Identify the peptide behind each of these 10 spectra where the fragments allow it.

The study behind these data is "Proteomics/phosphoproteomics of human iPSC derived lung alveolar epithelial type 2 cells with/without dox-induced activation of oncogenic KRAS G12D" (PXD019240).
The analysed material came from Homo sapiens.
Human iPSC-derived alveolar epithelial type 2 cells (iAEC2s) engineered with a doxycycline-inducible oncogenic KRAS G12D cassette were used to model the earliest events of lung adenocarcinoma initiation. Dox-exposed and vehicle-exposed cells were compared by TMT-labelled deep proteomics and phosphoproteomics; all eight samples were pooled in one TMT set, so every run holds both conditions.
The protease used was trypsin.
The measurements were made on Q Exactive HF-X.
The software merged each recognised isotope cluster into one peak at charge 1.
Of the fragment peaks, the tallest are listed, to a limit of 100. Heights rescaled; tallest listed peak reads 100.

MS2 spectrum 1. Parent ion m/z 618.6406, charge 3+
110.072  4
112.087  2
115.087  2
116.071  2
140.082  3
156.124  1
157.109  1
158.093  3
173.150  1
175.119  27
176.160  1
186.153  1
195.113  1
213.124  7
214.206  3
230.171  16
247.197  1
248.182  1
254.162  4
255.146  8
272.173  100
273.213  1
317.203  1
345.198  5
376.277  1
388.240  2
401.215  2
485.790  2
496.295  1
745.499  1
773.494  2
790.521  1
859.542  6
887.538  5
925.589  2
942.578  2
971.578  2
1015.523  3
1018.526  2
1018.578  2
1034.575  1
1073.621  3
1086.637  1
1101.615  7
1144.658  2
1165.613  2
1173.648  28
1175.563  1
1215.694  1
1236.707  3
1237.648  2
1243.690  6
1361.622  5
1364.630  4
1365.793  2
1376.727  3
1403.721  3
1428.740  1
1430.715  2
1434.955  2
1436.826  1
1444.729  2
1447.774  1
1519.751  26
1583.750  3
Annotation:
mz,ion
175.12,y1
272.17,y2
345.20,b1
773.49,b3
887.54,b4
1018.58,b5
1165.61,b6
157.11,y1-H2O
158.09,y1-NH3
254.16,y2-H2O
255.15,y2-NH3
1101.62,b6-CH4SO
1243.69,b8-CH4SO
1403.72,b9-CH4SO
317.20,a1
388.24,a2
745.50,a3
859.54,a4
112.09,Imm-R-NH3
230.17,tag ion
Leading candidate: (tmt)-DAK(tmt)NMM(ox)AAC(cam)DPR (65%) / (tmt)-DAK(tmt)NM(ox)MAAC(cam)DPR (30%)
These differ only in where the modification sits.

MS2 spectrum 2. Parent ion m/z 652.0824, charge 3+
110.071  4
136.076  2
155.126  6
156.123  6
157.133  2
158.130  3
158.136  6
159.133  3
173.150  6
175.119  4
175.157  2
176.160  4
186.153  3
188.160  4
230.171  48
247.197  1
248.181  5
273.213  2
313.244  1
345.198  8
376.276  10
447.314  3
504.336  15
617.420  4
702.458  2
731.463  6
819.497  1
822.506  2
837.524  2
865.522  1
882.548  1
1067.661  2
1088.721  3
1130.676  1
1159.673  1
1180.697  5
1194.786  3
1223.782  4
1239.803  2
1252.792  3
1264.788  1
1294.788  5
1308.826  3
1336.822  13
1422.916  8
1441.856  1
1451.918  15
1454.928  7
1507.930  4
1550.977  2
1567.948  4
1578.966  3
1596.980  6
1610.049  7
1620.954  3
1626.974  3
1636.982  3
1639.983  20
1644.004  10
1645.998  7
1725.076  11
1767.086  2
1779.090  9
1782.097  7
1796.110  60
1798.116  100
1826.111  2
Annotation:
mz,ion
376.28,y1
447.31,y2
504.34,y3
617.42,y4
731.46,y5
1088.72,y6
345.20,b1
702.46,b2
865.52,b3
1336.82,b5
837.52,a3
1308.83,a5
136.08,Imm-Y
230.17,tag ion
Leading candidate: (tmt)-DK(tmt)YK(tmt)NIGAK(tmt) via the M+1 peak (90%)
Calculated mass: 1952.2230 Da
Share of listed intensity explained: 24%
From protein: 60 kDa heat shock protein, mitochondrial (HSPD1, P10809)
Location: 88-96
Taxon: Homo sapiens

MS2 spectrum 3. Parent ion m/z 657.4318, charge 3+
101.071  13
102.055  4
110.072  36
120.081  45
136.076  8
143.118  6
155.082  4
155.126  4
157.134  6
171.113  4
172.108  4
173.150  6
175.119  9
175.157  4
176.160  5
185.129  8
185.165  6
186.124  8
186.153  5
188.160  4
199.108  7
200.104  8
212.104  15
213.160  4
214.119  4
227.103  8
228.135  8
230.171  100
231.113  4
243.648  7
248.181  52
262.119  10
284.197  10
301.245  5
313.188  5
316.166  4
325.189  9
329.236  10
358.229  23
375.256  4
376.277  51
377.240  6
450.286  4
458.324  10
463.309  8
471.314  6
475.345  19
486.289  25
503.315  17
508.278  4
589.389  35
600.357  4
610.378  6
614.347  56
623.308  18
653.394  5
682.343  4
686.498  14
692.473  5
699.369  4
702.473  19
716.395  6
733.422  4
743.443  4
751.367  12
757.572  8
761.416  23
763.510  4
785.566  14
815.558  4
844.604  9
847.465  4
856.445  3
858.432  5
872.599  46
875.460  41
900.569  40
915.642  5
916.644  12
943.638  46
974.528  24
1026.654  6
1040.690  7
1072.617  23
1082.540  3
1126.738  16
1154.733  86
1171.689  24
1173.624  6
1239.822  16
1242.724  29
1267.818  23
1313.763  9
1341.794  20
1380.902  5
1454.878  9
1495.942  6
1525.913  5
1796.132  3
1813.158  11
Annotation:
mz,ion
376.28,y1
475.35,y2
589.39,y3
702.47,y4
815.56,y5
1026.65,y7
329.24,b1
686.50,b2
785.57,b3
872.60,b4
943.64,b5
1040.69,b6
1154.73,b7
1267.82,b8
1380.90,b9
301.25,a1
757.57,a3
844.60,a4
915.64,a5
1126.74,a7
1239.82,a8
325.19,int. PNL
230.17,tag ion
916.64,a5 isotope
Leading candidate: (tmt)-VK(tmt)VSAPNLLNVK(tmt) via the M+1 peak (99%)
Calculated mass: 1968.2704 Da
Share of listed intensity explained: 40%
From protein: Ribosome quality control complex subunit NEMF (NEMF, O60524)
Location: 1063-1074
Taxon: Homo sapiens

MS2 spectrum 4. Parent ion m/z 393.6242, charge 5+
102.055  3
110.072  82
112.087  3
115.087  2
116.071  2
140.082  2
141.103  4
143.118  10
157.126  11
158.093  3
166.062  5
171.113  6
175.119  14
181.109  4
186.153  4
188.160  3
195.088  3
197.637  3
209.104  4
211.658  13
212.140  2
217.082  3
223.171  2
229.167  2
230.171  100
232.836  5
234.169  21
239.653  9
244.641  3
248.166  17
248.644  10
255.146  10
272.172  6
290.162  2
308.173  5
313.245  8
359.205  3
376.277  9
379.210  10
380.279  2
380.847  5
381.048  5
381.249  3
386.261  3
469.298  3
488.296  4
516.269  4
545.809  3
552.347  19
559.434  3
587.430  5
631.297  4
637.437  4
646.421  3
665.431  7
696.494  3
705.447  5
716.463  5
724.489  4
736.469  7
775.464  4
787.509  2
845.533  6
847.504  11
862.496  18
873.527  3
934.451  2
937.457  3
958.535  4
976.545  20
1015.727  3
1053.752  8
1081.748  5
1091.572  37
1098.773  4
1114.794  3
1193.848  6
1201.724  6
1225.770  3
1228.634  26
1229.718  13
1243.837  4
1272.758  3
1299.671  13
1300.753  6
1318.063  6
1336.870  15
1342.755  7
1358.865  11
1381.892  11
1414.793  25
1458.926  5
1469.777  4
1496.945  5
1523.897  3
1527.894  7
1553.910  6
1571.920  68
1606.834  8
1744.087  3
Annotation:
mz,ion
175.12,y1
272.17,y2
359.21,y3
716.46,y4
847.50,y5
976.55,y6
1091.57,y7
1228.63,y8
1299.67,y9
1469.78,y11
1606.83,y12
248.17,b2++
552.35,b3
665.43,b4
736.47,b5
873.53,b6
158.09,y1-NH3
255.15,y2-NH3
958.54,y6-H2O
239.65,b2-NH3++
637.44,a4
845.53,a6
308.17,int. HGL
379.21,int. HGLA
102.06,Imm-E
110.07,Imm-H
112.09,Imm-R-NH3
230.17,tag ion
Leading candidate: (tmt)-KHGLAHDEMK(tmt)SPR (99%)
Calculated mass: 1963.0827 Da
Share of listed intensity explained: 49%
From protein: Thyroid hormone receptor-associated protein 3 (THRAP3, Q9Y2W1)
Location: 688-700
Taxon: Homo sapiens

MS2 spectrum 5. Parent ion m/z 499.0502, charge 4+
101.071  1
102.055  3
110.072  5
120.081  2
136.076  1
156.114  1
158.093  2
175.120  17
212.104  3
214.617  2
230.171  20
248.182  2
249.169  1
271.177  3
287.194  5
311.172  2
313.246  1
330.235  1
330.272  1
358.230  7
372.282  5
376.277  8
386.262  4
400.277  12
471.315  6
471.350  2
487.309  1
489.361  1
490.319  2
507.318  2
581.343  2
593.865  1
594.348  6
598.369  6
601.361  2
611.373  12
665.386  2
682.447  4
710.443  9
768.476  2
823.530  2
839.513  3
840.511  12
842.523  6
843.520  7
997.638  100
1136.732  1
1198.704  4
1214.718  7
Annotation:
mz,ion
376.28,y1
507.32,y2
594.35,y3
665.39,y4
358.23,b1
471.32,b2
1214.72,b6
330.24,a1
101.07,Imm-Q
102.06,Imm-E
230.17,tag ion
Leading candidate: (tmt)-QIEQEK(tmt)LASMK(tmt) via the M+1 peak (90%)
Calculated mass: 1991.1694 Da
Share of listed intensity explained: 20%
From protein: Serine/arginine repetitive matrix protein 1 (SRRM1, Q8IYB3)
Location: 135-145
Taxon: Homo sapiens

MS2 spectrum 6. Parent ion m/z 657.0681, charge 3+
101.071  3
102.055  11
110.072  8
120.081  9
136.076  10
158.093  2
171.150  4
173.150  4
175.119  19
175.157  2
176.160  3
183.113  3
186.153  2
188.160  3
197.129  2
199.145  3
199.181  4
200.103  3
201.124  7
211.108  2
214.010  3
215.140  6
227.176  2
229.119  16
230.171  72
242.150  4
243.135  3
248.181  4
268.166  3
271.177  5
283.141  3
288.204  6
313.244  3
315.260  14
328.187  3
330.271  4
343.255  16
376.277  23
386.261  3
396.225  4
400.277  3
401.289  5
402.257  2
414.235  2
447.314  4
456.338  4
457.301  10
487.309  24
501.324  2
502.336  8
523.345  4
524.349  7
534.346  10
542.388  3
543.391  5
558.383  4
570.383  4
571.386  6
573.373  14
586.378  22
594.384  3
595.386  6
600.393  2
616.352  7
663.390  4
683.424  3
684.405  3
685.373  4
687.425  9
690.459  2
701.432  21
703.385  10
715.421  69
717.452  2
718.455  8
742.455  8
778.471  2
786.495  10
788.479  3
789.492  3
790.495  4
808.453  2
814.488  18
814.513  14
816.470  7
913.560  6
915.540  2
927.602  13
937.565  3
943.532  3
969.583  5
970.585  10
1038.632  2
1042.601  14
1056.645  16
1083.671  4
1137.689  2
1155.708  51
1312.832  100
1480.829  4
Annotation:
mz,ion
175.12,y1
288.20,y2
401.29,y3
502.34,y4
573.37,y5
701.43,y6
814.51,y7
927.60,y8
1056.65,y9
1155.71,y10
487.31,b2
586.38,b3
715.42,b4
814.49,b5
913.56,b6
1042.60,b7
158.09,y1-NH3
271.18,y2-NH3
683.42,y6-H2O
684.41,y6-NH3
1038.63,y9-H2O
330.27,a1
558.38,a3
687.43,a4
786.50,a5
328.19,int. VEV
414.24,int. IQAT
101.07,Imm-Q
102.06,Imm-E
230.17,tag ion
Leading candidate: K(tmt)EVEVVEIIQATIIR (98%)
Calculated mass: 1968.1822 Da
Share of listed intensity explained: 50%
From protein: Major vault protein (MVP, Q14764)
Location: 155-169
Taxon: Homo sapiens

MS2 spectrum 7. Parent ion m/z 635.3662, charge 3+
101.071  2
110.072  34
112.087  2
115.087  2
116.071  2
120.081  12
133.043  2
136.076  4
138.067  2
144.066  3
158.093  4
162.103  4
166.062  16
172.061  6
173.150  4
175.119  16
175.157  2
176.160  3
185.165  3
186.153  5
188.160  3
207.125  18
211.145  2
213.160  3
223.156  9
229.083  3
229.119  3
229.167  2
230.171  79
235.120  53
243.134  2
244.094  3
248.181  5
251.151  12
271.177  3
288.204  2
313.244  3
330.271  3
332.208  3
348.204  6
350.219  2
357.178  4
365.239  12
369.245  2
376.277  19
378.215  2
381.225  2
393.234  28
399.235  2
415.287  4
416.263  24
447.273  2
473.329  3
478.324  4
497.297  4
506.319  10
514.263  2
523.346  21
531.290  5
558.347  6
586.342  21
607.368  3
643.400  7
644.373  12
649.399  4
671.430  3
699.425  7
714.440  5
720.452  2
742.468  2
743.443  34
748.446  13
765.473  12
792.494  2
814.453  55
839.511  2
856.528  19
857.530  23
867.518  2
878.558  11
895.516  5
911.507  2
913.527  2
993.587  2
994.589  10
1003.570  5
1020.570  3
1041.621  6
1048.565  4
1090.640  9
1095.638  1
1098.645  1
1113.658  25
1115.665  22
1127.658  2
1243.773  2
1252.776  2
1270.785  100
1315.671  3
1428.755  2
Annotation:
mz,ion
175.12,y1
288.20,y2
416.26,y3
531.29,y4
644.37,y5
743.44,y6
856.53,y7
993.59,y8
497.30,y8++
1090.64,y9
586.34,b3
699.43,b4
350.22,b4++
814.45,b5
911.51,b6
1048.57,b7
158.09,y1-NH3
271.18,y2-NH3
399.24,y3-NH3
514.26,y4-NH3
558.35,a3
671.43,a4
1020.57,a7
348.20,int. PHL
357.18,int. LDQ
447.27,int. PHLV
101.07,Imm-Q
110.07,Imm-H
112.09,Imm-R-NH3
230.17,tag ion
Leading candidate: (tmt)-AGK(succ)LDPHLVLDQLR (90%)
Calculated mass: 1903.0730 Da
Share of listed intensity explained: 39%

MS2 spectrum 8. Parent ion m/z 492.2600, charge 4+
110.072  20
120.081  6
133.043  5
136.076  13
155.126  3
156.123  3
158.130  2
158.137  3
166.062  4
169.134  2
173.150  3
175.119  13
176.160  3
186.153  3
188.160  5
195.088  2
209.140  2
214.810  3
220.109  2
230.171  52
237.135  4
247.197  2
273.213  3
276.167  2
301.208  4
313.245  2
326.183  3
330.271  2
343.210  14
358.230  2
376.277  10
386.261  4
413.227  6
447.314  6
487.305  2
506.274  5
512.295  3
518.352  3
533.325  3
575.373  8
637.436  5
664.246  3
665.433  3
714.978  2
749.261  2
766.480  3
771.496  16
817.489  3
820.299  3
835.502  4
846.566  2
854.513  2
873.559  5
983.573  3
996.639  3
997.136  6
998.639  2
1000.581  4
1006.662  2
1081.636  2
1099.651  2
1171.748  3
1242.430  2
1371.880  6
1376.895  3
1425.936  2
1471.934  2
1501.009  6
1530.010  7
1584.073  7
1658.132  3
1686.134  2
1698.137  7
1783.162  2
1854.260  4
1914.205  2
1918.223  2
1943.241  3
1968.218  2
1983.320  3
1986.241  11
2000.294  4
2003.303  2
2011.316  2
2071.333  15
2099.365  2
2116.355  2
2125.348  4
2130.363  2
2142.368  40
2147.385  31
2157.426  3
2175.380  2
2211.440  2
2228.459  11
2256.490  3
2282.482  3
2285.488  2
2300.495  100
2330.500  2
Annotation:
mz,ion
175.12,y1
343.21,y3
506.27,y4
665.43,b4
766.48,b5
1000.58,b7
1099.65,b8
326.18,y3-NH3
835.50,b6-H2O
1081.64,b8-H2O
637.44,a4
110.07,Imm-H
120.08,Imm-F
133.04,Imm-C(cam)
136.08,Imm-Y
230.17,tag ion
Leading candidate: LK(tmt)GHTSFVNSC(cam)YPAR (90%)
Calculated mass: 1965.0094 Da
Share of listed intensity explained: 25%
From protein: U5 small nuclear ribonucleoprotein 40 kDa protein (SNRNP40, Q96DI7)
Location: 147-161
Taxon: Homo sapiens

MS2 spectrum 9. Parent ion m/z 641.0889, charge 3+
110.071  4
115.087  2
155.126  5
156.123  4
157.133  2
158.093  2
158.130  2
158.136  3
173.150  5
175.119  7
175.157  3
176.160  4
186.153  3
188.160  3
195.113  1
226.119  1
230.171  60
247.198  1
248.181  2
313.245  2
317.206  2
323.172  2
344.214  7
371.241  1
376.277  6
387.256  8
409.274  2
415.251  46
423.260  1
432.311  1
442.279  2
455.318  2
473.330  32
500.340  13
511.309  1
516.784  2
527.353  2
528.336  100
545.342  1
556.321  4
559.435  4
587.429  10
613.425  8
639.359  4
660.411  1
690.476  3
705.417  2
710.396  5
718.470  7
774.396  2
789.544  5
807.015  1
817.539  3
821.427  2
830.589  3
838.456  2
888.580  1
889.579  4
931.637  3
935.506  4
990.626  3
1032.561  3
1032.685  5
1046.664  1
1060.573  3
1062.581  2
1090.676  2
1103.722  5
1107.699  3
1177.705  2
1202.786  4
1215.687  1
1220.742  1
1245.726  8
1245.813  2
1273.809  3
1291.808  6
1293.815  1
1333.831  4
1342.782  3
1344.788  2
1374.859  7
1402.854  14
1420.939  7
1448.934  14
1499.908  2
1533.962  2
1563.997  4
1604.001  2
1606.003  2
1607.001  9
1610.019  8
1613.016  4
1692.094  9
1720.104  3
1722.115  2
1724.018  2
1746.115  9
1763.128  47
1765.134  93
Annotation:
mz,ion
376.28,y1
473.33,y2
830.59,y3
931.64,y4
1032.69,y5
1103.72,y6
1202.79,y7
1333.83,y8
587.43,b1
718.47,b2
817.54,b3
409.27,b3++
888.58,b4
1090.68,b6
455.32,y2-H2O
559.44,a1
690.48,a2
789.54,a3
230.17,tag ion
889.58,b4 isotope
Leading candidate: (tmt)-K(tmt)MVATTK(tmt)PK(tmt) via the M+1 peak (90%)
Calculated mass: 1919.2413 Da
Share of listed intensity explained: 23%
From protein: Nucleolar and coiled-body phosphoprotein 1 (NOLC1, Q14978)
Location: 440-448
Taxon: Homo sapiens

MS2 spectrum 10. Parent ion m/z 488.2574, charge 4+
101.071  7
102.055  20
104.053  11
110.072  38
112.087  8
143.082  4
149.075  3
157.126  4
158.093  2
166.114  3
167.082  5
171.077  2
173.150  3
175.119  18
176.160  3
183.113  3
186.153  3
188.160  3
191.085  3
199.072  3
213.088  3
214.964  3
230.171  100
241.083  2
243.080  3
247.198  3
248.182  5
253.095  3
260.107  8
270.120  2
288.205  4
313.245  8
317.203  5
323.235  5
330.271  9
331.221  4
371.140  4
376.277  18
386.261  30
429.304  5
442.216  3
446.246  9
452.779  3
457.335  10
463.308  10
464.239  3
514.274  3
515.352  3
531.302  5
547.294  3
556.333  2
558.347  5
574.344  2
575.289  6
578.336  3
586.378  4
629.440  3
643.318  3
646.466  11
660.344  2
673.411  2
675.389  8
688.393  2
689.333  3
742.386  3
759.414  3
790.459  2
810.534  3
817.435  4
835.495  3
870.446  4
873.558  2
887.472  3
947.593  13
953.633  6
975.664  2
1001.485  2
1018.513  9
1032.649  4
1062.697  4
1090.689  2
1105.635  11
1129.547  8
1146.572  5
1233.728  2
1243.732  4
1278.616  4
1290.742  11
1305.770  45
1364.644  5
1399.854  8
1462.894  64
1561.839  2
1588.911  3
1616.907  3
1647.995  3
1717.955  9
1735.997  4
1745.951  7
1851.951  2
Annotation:
mz,ion
175.12,y1
331.22,y2
166.11,y2++
531.30,y4
660.34,y5
759.41,y6
887.47,y7
1018.51,y8
1146.57,y9
1364.64,y11
457.34,b2
586.38,b3
673.41,b4
158.09,y1-NH3
514.27,y4-NH3
643.32,y5-NH3
742.39,y6-NH3
870.45,y7-NH3
1001.49,y8-NH3
1129.55,y9-NH3
101.07,Imm-Q
102.06,Imm-E
104.05,Imm-M
112.09,Imm-R-NH3
230.17,tag ion
Leading candidate: VK(tmt)ESMQMQVEAERR (90%)
Calculated mass: 1949.0026 Da
Share of listed intensity explained: 33%
From protein: Stomatin-like protein 2, mitochondrial (STOML2, Q9UJZ1)
Location: 186-199
Taxon: Homo sapiens